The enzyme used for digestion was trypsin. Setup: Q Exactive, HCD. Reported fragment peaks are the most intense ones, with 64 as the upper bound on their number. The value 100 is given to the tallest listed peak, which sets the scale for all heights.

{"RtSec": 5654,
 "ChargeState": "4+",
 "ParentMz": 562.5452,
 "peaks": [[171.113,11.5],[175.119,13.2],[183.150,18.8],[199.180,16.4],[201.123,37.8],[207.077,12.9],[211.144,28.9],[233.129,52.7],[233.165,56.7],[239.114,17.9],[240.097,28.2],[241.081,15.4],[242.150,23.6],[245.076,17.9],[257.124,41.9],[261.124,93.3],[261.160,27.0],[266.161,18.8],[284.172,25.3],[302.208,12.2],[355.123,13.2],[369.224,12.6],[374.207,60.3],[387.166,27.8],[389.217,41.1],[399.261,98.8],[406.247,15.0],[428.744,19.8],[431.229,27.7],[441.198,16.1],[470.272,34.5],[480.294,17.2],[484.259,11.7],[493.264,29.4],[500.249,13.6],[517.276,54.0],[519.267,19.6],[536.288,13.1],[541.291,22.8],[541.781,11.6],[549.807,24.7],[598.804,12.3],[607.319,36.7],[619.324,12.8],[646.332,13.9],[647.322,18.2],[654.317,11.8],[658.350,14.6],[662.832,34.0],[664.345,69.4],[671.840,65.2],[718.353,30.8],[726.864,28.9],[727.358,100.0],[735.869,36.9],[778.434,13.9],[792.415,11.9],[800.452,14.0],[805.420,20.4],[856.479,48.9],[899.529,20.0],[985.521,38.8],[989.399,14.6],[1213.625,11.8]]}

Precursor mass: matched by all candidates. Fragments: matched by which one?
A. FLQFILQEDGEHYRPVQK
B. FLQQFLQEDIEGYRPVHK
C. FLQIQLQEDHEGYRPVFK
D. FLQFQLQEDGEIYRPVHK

Chosen: B (FLQQFLQEDIEGYRPVHK).

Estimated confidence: 99%
Identified fragments:
284.172: y2
480.294: y4
856.479: y7
428.744: y7^2
985.521: y8
493.264: y8^2
549.807: y9^2
1213.625: y10
607.319: y10^2
671.840: y11^2
735.869: y12^2
792.415: y13^2
261.160: b2
389.217: b3
517.276: b4
664.345: b5
266.161: y2-18
484.259: y8-18^2
541.291: y9-17^2
598.804: y10-17^2
662.832: y11-18^2
726.864: y12-18^2
727.358: y12-17^2
500.249: b4-17
646.332: b5-18
647.322: b5-17
233.165: a2
242.150: internal-LQ
245.076: internal-ED
257.124: internal-QQ